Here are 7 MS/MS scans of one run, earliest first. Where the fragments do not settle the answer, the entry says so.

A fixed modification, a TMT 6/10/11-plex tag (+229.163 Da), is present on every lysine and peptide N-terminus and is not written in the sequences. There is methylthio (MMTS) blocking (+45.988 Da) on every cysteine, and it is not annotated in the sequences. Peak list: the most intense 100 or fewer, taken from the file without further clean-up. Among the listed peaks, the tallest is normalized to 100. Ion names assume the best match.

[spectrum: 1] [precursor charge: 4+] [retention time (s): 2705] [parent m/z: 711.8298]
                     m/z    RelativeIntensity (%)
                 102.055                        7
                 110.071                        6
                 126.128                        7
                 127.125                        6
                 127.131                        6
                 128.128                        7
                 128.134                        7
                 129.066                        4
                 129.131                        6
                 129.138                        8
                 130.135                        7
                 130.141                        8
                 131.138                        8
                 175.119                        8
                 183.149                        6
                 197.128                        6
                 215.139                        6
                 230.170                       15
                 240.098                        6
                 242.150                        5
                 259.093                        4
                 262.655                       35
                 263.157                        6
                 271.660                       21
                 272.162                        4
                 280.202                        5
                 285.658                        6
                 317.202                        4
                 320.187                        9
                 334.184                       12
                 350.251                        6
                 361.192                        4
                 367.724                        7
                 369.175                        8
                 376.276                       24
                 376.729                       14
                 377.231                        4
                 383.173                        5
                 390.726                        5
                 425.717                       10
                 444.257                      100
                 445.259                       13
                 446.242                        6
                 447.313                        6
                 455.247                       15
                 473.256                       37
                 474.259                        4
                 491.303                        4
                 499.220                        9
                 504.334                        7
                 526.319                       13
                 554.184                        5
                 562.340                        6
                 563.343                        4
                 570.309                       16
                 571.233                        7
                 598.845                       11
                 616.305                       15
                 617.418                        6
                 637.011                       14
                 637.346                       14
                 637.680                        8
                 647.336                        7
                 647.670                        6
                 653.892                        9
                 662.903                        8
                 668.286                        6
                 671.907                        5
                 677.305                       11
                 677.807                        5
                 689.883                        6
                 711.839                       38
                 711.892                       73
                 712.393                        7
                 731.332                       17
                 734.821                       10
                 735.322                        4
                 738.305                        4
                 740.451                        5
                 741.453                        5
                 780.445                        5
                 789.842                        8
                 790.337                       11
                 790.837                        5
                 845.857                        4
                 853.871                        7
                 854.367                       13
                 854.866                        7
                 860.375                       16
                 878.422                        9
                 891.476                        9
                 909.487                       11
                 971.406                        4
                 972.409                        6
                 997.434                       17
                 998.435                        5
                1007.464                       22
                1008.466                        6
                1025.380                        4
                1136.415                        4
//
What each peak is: y4 at 444.257, b3-H3PO4 at 473.256, b7 at 1007.464, y7 at 731.332, y9 at 997.434, y8 at 860.375, b4-H3PO4 at 570.309, y6 at 616.305, intact tag at 230.170, y16-NH3++ 13C at 854.367, y4 13C at 445.259, y13++ at 677.305, y15-NH3++ 13C at 790.337, b7-H3PO4 at 909.487, y9++ at 499.220, b6 at 878.422, reporter at 130.141, y15-NH3++ at 789.842, reporter at 131.138, reporter at 129.138, y1 at 175.119, reporter at 128.128, b3 at 571.233, reporter at 126.128, Imm-E at 102.055, y16-NH3++ 13C2 at 854.866, reporter at 130.135, y16-NH3++ at 853.871, reporter at 128.134, Imm-H at 110.071, b7 13C at 1008.466, reporter at 129.131, reporter at 127.131, reporter at 127.125, b4 at 668.286, y15-NH3++ 13C2 at 790.837, b6-H3PO4 at 780.445, y9 13C at 998.435, y13++ 13C at 677.807, b1 at 317.202, b3-H3PO4 13C at 474.259
Putative peptide: SS[Phospho]SPPIEIQQNGDALHEN[Deamidated]GDPATR with an M+1 precursor, 90%
Modifications: phosphorylation on S2 and deamidation on N18
Cleavages seen: 12 of 23

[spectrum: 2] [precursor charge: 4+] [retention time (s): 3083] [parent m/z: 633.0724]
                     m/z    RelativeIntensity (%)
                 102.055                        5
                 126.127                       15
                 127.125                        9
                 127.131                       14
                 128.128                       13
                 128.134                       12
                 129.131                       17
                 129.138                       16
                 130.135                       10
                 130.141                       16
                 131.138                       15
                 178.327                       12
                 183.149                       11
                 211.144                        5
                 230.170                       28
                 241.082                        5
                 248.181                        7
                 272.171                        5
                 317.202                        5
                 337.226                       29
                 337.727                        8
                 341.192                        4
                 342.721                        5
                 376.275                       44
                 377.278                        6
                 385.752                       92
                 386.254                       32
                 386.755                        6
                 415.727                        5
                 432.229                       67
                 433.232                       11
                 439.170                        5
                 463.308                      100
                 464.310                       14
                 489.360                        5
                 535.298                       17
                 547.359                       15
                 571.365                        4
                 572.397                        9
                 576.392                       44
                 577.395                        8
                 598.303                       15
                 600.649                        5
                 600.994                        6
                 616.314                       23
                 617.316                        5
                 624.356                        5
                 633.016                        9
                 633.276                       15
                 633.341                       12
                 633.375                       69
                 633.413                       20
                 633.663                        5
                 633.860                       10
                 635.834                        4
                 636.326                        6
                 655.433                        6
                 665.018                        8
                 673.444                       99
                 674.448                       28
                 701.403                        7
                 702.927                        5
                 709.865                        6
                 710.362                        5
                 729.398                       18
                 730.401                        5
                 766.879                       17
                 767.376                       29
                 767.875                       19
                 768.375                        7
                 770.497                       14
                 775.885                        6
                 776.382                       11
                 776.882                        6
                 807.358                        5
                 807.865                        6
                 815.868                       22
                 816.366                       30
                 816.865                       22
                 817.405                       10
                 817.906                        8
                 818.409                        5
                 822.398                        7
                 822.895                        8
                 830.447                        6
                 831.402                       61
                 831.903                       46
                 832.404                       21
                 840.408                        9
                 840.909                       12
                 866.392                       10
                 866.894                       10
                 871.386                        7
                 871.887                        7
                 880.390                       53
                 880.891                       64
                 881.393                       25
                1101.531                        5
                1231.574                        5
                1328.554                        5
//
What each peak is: y2 at 463.308, y4 at 673.444, y5++ at 385.752, b2 at 432.229, b13++ 13C at 880.891, b13-H3PO4++ at 831.402, b13++ at 880.390, b13-H3PO4++ 13C at 831.903, y3 at 576.392, y1 at 376.275, y5++ 13C at 386.254, b12++ 13C at 816.366, b12-H3PO4++ 13C at 767.376, y4++ at 337.226, intact tag at 230.170, y4 13C at 674.448, b13++ 13C2 at 881.393, b4 at 616.314, b12++ 13C2 at 816.865, b12++ at 815.868, b13-H3PO4++ 13C2 at 832.404, b12-H3PO4++ 13C2 at 767.875, b5 at 729.398, b12-H3PO4++ at 766.879, reporter at 129.131, reporter at 129.138, reporter at 130.141, reporter at 131.138, b4-H2O at 598.303, reporter at 126.127, y2 13C at 464.310, y5 at 770.497, reporter at 127.131, reporter at 128.128, reporter at 128.134, internal PL-CO at 183.149, b2 13C at 433.232, reporter at 130.135, reporter at 127.125, y4++ 13C at 337.727, y3 13C at 577.395, b13-H2O++ 13C at 871.887, b13-H2O++ at 871.386, b12-H3PO4++ 13C3 at 768.375, a5 at 701.403, y1 13C at 377.278, y5++ 13C2 at 386.755, b6 at 830.447, y4-H2O at 655.433, b12-NH3++ 13C at 807.865, internal PL at 211.144, b12-NH3++ at 807.358, b5 13C at 730.401, b4 13C at 617.316, b1 at 317.202, b10-H3PO4++ at 635.834
Putative peptide: SDPSLTS[Phospho]QRSFDQ[Deamidated]PPLSK, 50%; or SDPSLTS[Phospho]Q[Deamidated]RSFDQPPLSK, 40%

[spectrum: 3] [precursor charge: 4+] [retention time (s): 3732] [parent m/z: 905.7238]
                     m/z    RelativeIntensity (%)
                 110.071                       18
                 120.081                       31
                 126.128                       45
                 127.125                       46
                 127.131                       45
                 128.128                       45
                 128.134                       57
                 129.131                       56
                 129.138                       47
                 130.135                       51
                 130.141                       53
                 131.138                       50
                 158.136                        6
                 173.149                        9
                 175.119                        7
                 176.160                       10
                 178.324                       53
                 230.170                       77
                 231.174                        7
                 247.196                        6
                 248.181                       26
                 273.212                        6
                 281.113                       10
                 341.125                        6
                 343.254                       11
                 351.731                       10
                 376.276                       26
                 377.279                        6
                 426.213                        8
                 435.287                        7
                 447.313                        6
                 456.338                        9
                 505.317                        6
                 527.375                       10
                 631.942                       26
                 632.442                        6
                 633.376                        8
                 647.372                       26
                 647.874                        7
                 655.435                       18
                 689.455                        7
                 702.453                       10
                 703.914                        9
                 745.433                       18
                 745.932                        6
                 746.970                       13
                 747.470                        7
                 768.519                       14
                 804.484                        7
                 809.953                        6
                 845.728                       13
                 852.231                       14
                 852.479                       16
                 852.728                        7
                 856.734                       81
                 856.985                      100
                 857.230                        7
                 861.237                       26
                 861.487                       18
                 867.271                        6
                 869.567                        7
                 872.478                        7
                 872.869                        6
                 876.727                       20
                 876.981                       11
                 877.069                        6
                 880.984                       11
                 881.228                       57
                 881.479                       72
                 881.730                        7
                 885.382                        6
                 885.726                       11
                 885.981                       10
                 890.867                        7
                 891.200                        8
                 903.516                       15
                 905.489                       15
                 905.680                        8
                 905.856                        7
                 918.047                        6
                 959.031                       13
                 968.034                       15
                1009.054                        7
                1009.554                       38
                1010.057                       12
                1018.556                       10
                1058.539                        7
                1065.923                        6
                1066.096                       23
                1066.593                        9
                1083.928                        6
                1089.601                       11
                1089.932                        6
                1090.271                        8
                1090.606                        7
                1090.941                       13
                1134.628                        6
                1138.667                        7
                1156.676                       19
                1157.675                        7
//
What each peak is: intact tag at 230.170, reporter at 128.134, reporter at 129.131, reporter at 130.141, reporter at 130.135, reporter at 131.138, reporter at 129.138, reporter at 127.125, reporter at 127.131, reporter at 128.128, reporter at 126.128, b10++ at 647.372, y1 at 376.276, y5++ at 631.942, b9 at 1156.676, b12-H3PO4++ at 745.433, b4 at 655.435, Imm-H at 110.071, b5 at 768.519, b1 at 343.254, b3 at 527.375, b11++ at 703.914, b2 at 456.338, b9 13C at 1157.675, b9-H2O at 1138.667, intact tag 13C at 231.174, b10++ 13C at 647.874, b6 at 869.567, y5++ 13C at 632.442, y1 13C at 377.279, y2 at 447.313, b13-H3PO4++ at 809.953, b12-H3PO4++ 13C at 745.932
Putative peptide: ILAQITGTEHLT[Phospho]ES[Phospho]ENDNTKKAK with an M+2 precursor, 80%; or ILAQITGTEHLT[Phospho]ESEN[Deamidated]DNT[Phospho]KKAK with an M+1 precursor, 5%

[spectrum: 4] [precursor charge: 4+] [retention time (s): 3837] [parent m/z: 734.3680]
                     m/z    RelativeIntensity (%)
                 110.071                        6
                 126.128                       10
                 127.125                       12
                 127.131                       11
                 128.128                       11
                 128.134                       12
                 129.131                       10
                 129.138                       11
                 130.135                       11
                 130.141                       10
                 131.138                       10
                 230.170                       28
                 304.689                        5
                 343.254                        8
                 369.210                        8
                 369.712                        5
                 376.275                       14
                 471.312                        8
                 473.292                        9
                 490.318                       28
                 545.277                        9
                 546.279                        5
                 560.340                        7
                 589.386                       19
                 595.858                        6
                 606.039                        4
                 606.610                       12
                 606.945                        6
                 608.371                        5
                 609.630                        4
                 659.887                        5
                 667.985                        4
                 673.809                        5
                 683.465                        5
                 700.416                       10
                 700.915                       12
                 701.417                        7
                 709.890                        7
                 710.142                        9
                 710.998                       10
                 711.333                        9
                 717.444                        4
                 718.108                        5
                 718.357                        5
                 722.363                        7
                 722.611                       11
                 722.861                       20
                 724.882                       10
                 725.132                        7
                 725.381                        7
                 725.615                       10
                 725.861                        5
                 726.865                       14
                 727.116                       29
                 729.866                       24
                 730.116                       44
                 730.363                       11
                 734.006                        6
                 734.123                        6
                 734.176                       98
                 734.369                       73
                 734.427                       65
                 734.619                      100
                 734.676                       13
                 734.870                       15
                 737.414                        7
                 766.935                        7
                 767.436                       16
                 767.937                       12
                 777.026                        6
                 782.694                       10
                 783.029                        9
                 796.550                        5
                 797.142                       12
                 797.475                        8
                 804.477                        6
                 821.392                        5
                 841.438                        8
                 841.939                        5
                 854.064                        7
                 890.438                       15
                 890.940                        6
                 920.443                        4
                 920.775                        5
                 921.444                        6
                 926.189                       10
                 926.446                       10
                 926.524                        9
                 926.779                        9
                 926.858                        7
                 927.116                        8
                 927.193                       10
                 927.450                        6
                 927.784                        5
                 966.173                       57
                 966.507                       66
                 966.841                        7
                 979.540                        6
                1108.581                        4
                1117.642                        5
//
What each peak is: precursor++++ 13C at 734.619, precursor++++ at 734.369, precursor-NH3++++ at 730.116, intact tag at 230.170, y2 at 490.318, precursor-H2O++++ at 729.866, y3 at 589.386, precursor++++ 13C2 at 734.870, y1 at 376.275, b13+++ at 606.610, reporter at 127.125, reporter at 128.134, reporter at 128.128, precursor-NH3++++ 13C at 730.363, reporter at 129.138, reporter at 130.135, reporter at 127.131, y4-NH3 at 700.416, b16+++ at 710.998, reporter at 130.141, reporter at 129.131, reporter at 131.138, b18+++ at 782.694, reporter at 126.128, b16+++ 13C at 711.333, b18+++ 13C at 783.029, y2-NH3 at 473.292, b1 at 343.254, b2 at 471.312, b4++ at 369.210, y4-NH3 13C at 701.417, b4 at 737.414, b13+++ 13C at 606.945, y5 at 804.477, Imm-H at 110.071, b6 at 979.540, b4++ 13C at 369.712, b3 at 608.371, b3++ at 304.689, y8 at 1117.642, b15+++ at 667.985, y4 at 717.444, b7 at 1108.581, y14+++ at 609.630
Putative peptide: IQHELEEAEERADIAESQVNK + a calcium ion in place of two protons (+37.947 Da) (site open), 45%; or LQHELEEAEERADIAESQVNK with a calcium ion in place of two protons (+37.947 Da); the site is not settled, 45%
I/L variants: identical fragment masses.

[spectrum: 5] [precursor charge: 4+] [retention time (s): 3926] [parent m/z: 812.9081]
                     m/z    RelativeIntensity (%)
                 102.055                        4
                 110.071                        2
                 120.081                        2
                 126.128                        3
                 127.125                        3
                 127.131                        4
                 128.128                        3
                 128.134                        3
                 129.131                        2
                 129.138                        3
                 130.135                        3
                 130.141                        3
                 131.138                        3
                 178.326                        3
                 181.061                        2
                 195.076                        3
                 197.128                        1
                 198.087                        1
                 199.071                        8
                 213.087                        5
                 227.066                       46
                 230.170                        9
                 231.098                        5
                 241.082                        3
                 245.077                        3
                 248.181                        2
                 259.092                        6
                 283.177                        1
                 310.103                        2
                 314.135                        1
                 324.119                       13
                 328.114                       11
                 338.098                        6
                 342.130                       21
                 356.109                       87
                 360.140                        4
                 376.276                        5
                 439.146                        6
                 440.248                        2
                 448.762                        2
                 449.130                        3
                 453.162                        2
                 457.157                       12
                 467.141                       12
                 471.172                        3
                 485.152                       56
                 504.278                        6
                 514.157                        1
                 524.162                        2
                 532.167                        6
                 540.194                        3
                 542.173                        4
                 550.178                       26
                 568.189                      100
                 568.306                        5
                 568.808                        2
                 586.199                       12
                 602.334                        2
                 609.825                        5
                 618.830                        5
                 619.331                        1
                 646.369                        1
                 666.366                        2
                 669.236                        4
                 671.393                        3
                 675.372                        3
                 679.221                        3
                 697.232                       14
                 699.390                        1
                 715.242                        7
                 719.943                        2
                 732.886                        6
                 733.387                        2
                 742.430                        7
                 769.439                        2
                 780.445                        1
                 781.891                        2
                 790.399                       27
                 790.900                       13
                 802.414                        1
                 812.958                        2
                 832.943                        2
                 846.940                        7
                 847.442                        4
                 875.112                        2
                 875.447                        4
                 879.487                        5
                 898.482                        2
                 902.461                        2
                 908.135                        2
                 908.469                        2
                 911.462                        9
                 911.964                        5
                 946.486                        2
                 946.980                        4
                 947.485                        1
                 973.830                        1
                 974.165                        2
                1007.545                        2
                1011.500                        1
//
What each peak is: b12++ at 790.399, b12++ 13C at 790.900, intact tag at 230.170, b13++ at 846.940, b5 at 742.430, b7++ at 504.278, b11++ at 732.886, b9++ at 618.830, b9-H2O++ at 609.825, b8++ at 568.306, b6 at 879.487, y1-H2O at 102.055, reporter at 127.131, b13++ 13C at 847.442, b4 at 671.393, reporter at 128.128, reporter at 128.134, reporter at 129.138, reporter at 130.141, reporter at 130.135, reporter at 127.125, b10++ at 675.372, reporter at 126.128, reporter at 131.138, b7 at 1007.545, b8++ 13C at 568.808, b14-NH3++ at 902.461, b12-NH3++ at 781.891, b10-H2O++ at 666.366, reporter at 129.131, b6++ at 440.248, Imm-H at 110.071, b15++ at 946.486, b11++ 13C at 733.387, b9++ 13C at 619.331
Putative peptide: ALQEAHQQTLDDLQAEEDKVNT[Phospho]LT, 90%
Modifications: phosphorylation on T22
Cleavages seen: 11 of 23

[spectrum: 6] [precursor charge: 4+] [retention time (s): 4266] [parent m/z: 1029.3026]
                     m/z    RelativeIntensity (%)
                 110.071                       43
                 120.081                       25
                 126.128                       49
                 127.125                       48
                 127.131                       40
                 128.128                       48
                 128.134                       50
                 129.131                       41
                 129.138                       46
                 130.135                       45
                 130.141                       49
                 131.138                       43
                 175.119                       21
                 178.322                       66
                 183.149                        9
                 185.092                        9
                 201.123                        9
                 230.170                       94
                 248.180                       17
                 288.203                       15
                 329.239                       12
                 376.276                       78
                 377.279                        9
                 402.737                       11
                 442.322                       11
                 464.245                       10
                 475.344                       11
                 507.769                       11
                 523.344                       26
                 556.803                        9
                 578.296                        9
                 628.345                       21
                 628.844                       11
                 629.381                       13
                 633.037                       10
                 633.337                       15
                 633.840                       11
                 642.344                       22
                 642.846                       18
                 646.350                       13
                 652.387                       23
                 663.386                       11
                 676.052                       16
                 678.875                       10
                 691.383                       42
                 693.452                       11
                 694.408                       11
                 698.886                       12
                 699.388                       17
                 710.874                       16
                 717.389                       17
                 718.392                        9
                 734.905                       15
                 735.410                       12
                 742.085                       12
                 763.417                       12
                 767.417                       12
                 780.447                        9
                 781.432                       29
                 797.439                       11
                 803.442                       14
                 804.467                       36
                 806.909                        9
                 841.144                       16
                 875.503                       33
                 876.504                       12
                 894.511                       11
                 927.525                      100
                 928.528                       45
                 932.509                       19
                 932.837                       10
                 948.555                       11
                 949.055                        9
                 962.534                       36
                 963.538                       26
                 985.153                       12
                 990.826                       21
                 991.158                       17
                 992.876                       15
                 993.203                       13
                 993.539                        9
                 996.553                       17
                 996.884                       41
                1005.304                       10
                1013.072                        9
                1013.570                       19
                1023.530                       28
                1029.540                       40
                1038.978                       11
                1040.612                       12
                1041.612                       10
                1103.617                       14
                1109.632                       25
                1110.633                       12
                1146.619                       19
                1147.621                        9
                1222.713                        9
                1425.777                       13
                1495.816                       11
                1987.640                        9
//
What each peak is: y8 at 927.525, intact tag at 230.170, reporter at 128.134, reporter at 130.141, reporter at 126.128, reporter at 127.125, reporter at 128.128, reporter at 129.138, reporter at 130.135, y8 13C at 928.528, Imm-H at 110.071, reporter at 131.138, b5 at 691.383, reporter at 129.131, reporter at 127.131, b6 at 804.467, b8 at 962.534, b7 at 875.503, b8 13C at 963.538, y10-H3PO4 at 1109.632, b11++ at 642.344, y5-H2O at 628.345, y1 at 175.119, b10 at 1146.619, b16++ 13C at 1013.570, b11++ 13C at 642.846, y6 at 717.389, b12++ 13C at 699.388, y2 at 288.203, b11-H2O++ at 633.337, b18-NH3++ at 1103.617, internal AAKE at 629.381, y5 at 646.350, b12++ at 698.886, y9 at 1040.612, b7 13C at 876.504, y10-H3PO4 13C at 1110.633, y14-H3PO4 at 1495.816, b11-H2O++ 13C at 633.840, b15++ at 948.555, a5 at 663.386, y9 13C at 1041.612, y11-H3PO4 at 1222.713, b16++ at 1013.072, b4 at 578.296, y6 13C at 718.392, b10 13C at 1147.621, b15++ 13C at 949.055
Putative peptide: SSSSLLASPSHIAAKEPTPSIASDIS[Phospho]LPIATQELR with an M+1 precursor, 99%
Modifications: phosphorylation on S26
Cleavages seen: 16 of 34

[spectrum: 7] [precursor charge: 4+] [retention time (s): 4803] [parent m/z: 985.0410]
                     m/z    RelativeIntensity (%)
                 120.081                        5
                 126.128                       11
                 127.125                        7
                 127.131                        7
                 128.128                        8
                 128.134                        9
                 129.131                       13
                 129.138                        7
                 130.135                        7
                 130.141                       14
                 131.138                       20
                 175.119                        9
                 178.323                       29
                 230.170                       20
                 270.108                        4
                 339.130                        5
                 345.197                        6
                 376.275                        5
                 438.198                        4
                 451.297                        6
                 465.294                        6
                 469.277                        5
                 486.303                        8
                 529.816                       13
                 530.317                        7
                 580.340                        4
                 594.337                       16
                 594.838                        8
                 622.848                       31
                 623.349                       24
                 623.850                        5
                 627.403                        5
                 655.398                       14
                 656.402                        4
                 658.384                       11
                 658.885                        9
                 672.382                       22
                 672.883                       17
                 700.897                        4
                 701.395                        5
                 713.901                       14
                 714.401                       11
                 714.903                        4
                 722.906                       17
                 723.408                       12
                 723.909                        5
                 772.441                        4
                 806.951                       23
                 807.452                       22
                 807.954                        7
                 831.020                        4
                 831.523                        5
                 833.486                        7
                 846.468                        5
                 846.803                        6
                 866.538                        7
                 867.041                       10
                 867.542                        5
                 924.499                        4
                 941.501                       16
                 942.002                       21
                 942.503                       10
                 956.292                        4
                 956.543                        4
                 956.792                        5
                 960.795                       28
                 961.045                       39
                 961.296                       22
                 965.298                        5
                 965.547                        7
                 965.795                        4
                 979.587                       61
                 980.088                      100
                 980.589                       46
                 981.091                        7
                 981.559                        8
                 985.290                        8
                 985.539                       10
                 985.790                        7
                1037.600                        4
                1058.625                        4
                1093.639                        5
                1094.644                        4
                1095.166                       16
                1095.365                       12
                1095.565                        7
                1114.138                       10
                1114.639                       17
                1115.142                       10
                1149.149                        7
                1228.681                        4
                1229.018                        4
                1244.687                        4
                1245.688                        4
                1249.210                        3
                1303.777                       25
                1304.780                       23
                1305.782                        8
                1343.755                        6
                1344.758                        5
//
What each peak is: y15++ 13C at 980.088, y15++ at 979.587, y15++ 13C2 at 980.589, b7++ at 622.848, y11 at 1303.777, b7++ 13C at 623.349, y11 13C at 1304.780, b11-H3PO4++ at 806.951, b11-H3PO4++ 13C at 807.452, b8++ at 672.382, b14-H3PO4++ 13C at 942.002, intact tag at 230.170, reporter at 131.138, y18++ 13C at 1114.639, b8++ 13C at 672.883, b14-H3PO4++ at 941.501, b6++ at 594.337, internal PEAK at 655.398, reporter at 130.141, b9-H3PO4++ at 713.901, reporter at 129.131, b5++ at 529.816, reporter at 126.128, b9-H3PO4++ 13C at 714.401, y13++ 13C at 867.041, y18++ 13C2 at 1115.142, y18++ at 1114.138, b14-H3PO4++ 13C2 at 942.503, reporter at 128.134, y1 at 175.119, y4 at 486.303, reporter at 128.128, y11 13C2 at 1305.782, b6++ 13C at 594.838, reporter at 130.135, reporter at 129.138, b5++ 13C at 530.317, y19-NH3++ at 1149.149, reporter at 127.125, b11-H3PO4++ 13C2 at 807.954, y15++ 13C3 at 981.091, reporter at 127.131, y7 at 833.486, y13++ at 866.538, b4++ at 465.294, b8 at 1343.755, b1 at 345.197, b7++ 13C2 at 623.850, y4-NH3 at 469.277, y12++ 13C at 831.523, b8 13C at 1344.758, y9 at 1093.639, Imm-F at 120.081, y13++ 13C2 at 867.542, b7 at 1244.687, b9-H3PO4++ 13C2 at 714.903, internal PGD at 270.108, internal PEAK 13C at 656.402, y9 13C at 1094.644, b7 13C at 1245.688, y12++ at 831.020, b5 at 1058.625
Putative peptide: N[Deamidated]KNLEEGVT[Phospho]VSPGDPEAKPLIFTFVPTLR, 80%; or NKN[Deamidated]LEEGVT[Phospho]VSPGDPEAKPLIFTFVPTLR, 10%

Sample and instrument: Sampled organism(s): Mus musculus. The sample: strain: C57BL/6J; material: quadriceps muscle; extract: TiO2 phosphopeptide enrichment (acetyl-lysine flow-through); sex: male; mixed groups: young, aged, aged + Corylin, pooled reference. The digesting enzyme was trypsin. Note that the instrument was Orbitrap Fusion Lumos.